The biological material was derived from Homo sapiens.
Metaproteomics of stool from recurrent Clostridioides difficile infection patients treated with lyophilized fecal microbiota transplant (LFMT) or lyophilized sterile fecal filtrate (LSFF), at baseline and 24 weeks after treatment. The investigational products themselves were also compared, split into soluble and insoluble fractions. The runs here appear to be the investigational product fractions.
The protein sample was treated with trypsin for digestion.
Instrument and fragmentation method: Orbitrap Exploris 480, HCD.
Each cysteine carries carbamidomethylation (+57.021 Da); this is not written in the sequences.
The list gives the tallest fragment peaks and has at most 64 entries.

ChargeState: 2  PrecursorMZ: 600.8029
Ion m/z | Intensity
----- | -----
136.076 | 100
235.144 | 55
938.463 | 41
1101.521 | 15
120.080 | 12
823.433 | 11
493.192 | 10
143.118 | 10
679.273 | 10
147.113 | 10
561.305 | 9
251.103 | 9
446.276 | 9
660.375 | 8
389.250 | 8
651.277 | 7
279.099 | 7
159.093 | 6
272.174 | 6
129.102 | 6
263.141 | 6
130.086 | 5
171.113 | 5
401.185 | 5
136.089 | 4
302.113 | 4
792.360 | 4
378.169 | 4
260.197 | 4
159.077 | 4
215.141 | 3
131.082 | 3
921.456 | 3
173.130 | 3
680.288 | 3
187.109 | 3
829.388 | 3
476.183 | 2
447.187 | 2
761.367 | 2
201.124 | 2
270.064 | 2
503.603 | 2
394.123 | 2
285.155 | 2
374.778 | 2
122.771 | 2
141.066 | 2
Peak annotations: 129.102 y1-H2O | 130.086 y1-NH3 | 136.076 Imm-Y | 147.113 y1 | 159.093 Imm-W | 235.144 a2 | 251.103 int YN[Deamidated]-CO | 260.197 y2 | 263.141 b2 | 279.099 int YN[Deamidated] | 302.113 int DW | 378.169 b3 | 401.185 int VDW | 446.276 y3 | 493.192 int N[Deamidated]YVD | 561.305 y4 | 660.375 y5 | 823.433 y6 | 938.463 y7 | 1101.521 y8
ID: VYN[Deamidated]YVDWIK (prob. 0.99)
PTMs: deamidation on N3
Theoretical neutral mass: 1199.5863 Da
Explained intensity: 73%
Backbone bonds with an ion: 8 of 8
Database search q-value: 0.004
Measured neutral mass: 1199.591 Da
Order not shown by the fragments: none